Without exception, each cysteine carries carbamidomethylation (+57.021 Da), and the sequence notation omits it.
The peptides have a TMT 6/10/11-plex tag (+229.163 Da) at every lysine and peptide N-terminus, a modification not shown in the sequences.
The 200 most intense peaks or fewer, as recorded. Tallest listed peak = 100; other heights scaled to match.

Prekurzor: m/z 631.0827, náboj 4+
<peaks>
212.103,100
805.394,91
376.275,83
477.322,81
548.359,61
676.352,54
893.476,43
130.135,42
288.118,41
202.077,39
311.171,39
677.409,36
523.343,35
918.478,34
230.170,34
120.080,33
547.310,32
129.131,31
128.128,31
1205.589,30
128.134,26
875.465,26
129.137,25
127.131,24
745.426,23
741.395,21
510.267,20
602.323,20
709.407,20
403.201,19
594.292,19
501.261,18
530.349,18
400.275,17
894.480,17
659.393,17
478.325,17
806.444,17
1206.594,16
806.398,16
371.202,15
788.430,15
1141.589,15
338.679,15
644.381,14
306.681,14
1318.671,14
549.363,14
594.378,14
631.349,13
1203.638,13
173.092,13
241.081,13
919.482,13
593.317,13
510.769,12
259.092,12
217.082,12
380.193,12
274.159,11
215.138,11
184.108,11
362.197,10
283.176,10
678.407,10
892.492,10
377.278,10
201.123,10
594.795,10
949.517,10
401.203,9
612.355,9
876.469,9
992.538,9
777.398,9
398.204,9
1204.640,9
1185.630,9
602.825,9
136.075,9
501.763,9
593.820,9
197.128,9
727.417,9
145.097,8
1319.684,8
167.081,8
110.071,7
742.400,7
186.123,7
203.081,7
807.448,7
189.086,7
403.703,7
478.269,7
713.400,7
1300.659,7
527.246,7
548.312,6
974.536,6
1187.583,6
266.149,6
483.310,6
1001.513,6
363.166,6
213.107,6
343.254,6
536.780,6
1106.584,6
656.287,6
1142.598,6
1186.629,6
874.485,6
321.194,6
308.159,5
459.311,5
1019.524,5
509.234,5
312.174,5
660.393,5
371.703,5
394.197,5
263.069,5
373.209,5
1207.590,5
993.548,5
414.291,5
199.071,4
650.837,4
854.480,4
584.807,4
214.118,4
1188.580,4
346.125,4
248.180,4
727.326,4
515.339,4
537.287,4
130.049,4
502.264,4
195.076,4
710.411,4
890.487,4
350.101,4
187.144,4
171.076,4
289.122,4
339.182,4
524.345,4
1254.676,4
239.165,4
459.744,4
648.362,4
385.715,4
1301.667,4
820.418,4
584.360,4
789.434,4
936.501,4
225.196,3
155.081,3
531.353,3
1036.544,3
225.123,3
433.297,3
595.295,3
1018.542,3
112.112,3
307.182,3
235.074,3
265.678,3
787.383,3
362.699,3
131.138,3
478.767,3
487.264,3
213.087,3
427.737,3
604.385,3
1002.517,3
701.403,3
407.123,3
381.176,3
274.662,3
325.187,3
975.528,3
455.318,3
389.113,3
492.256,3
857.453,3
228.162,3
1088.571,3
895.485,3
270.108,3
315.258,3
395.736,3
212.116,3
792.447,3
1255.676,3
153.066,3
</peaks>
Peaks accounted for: 212.103 [internal PN], 805.394 [b5+], 376.275 [y1+], 477.322 [y2+], 548.359 [y3+], 676.352 [b4+], 893.476 [y6+], 130.135 [reporter], 288.118 [internal TAD], 311.171 [internal PNV], 918.478 [b6+], 230.170 [whole tag], 547.310 [b3+], 129.131 [reporter], 128.128 [reporter], 1205.589 [b9+], 128.134 [reporter], 875.465 [y6-H2O+], 129.137 [reporter], 127.131 [reporter], 741.395 [b5-CH4SO+], 602.323 [y9++], 530.349 [y3-H2O+], 400.275 [b2+], 894.480 [y6+ M+1], 659.393 [y4-H2O+], 478.325 [y2+ M+1], 806.444 [y5+], 1206.594 [b9+ M+1], 806.398 [b5+ M+1], 788.430 [y5-H2O+], 1141.589 [b9-CH4SO+], 1318.671 [b10+], 549.363 [y3+ M+1], 1203.638 [y9+], 173.092 [internal TA], 241.081 [internal EE-H2O], 919.482 [b6+ M+1], 593.317 [y9-H2O++], 259.092 [internal EE], 217.082 [internal SE], 215.138 [internal LT], 184.108 [internal PN-CO], 377.278 [y1+ M+1], 401.203 [internal LTAD], 612.355 [b4-CH4SO+], 876.469 [y6-H2O+ M+1], 992.538 [y7+], 777.398 [a5+], 398.204 [internal PNVS], 1204.640 [y9+ M+1], 1185.630 [y9-H2O+], 602.825 [y9++ M+1], 593.820 [y9-H2O++ M+1], 197.128 [internal LT-H2O], 145.097 [internal TA-CO], 1319.684 [b10+ M+1], 742.400 [b5-CH4SO+ M+1], 186.123 [internal NV-CO], 807.448 [y5+ M+1], 189.086 [internal SE-CO], 1300.659 [b10-H2O+], 527.246 [internal PNVSE], 548.312 [b3+ M+1], 974.536 [y7-H2O+], 1187.583 [b9-H2O+], 483.310 [b3-CH4SO+], 1001.513 [b7-H2O+], 213.107 [internal PN M+1], 343.254 [b1+], 1106.584 [y8+], 656.287 [internal PNVSEE], 1142.598 [b9-CH4SO+ M+1], 1186.629 [y9-H2O+ M+1], 459.311 [y2-H2O+], 1019.524 [b7+], 312.174 [internal PNV M+1], 660.393 [y4-H2O+ M+1], 1207.590 [b9+ M+2], 993.548 [y7+ M+1], 199.071 [internal SE-H2O], 854.480 [b6-CH4SO+], 214.118 [internal NV], 1188.580 [b9-H2O+ M+1], 346.125 [internal SEE], 890.487 [a6+], 187.144 [internal LT-CO], 289.122 [internal TAD M+1], 1254.676 [b10-CH4SO+], 239.165 [y2++], 648.362 [a4+], 1301.667 [b10-H2O+ M+1], 789.434 [y5-H2O+ M+1], 155.081 [internal TA-H2O], 531.353 [y3-H2O+ M+1], 265.678 [y3-H2O++], 787.383 [b5-H2O+], 131.138 [reporter], 1002.517 [b7-H2O+ M+1], 325.187 [internal IPN], 1088.571 [y8-H2O+], 895.485 [y6+ M+2], 270.108 [internal TAD-H2O], 315.258 [a1+], 1255.676 [b10-CH4SO+ M+1]
Peptide: LGM[Oxidation]EELTADIPNVSEEATK
Match confidence: very strong, 99%
Elemental formula: C102[13C]8H183N23[15N]2O39S
Monoisotopic mass: 2520.3035 Da
Share of listed intensity explained: 68%
Cleavages seen: 16 of 18
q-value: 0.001
Neutral mass: 2520.302 Da

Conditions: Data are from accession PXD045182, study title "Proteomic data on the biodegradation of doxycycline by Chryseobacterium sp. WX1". Sample species: Chryseobacterium sp. P567. Conditions of this sample: strain: WX1; material: cells; time: 24 h; medium: doxycycline degradation medium. The peptides result from digestion with trypsin. Which instrument and fragmentation? Orbitrap Exploris 480 and HCD.